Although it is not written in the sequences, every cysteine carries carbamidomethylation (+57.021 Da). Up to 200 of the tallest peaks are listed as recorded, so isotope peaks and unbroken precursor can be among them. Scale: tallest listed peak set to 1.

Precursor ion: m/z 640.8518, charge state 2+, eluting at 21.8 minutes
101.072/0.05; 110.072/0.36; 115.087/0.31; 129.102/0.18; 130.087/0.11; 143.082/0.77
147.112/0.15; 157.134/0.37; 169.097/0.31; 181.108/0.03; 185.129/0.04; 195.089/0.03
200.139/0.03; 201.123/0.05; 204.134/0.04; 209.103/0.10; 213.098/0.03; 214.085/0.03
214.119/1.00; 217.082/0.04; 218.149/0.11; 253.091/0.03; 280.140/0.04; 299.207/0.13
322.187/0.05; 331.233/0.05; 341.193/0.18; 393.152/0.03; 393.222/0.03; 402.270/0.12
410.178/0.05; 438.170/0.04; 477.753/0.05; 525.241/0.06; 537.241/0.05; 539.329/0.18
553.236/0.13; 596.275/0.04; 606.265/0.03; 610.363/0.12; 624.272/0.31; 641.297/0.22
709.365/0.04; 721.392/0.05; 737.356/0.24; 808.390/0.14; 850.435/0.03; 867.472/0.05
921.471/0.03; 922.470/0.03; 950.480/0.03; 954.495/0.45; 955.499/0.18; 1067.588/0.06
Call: AAAISEQAHALAK - almost certain
Modifications: none; Formula: C55H93N17O18; Precursor mass error: +0.5 ppm; Bond coverage: 10 of 12; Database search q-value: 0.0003; From protein: Glycine--tRNA ligase beta subunit (glyS, N0BAE5)
Interpreted peaks: 147.112 (y1); 218.149 (y2); 331.233 (y3); 402.270 (y4); 539.329 (y5); 610.363 (y6); 867.472 (y8); 954.495 (y9); 477.753 (y9++); 1067.588 (y10); 143.082 (b2); 214.119 (b3); 950.480 (b10); 129.102 (y1-H2O); 130.087 (y1-NH3); 200.139 (y2-H2O); 201.123 (y2-NH3); 721.392 (y7-NH3); 850.435 (y8-NH3); 115.087 (a2); 922.470 (a10); 157.134 (int(AI-CO)); 181.108 (int(AH-CO)); 185.129 (int(AI)); 209.103 (int(AH)); 217.082 (int(SE)); 280.140 (int(AHA)); 322.187 (int(HAL)); 393.222 (int(AHAL)); 101.072 (imm Q); 110.072 (imm H); 955.499 (y9 isotope)

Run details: The specimen is from Hyphomicrobium sp. MC8b. Sample details: strain: MC8b; material: cells; medium: mineral minimal medium; time: exponential phase; genome: PRJEB40967. Digestion of the proteins employed trypsin. Note that the instrument was Q Exactive HF.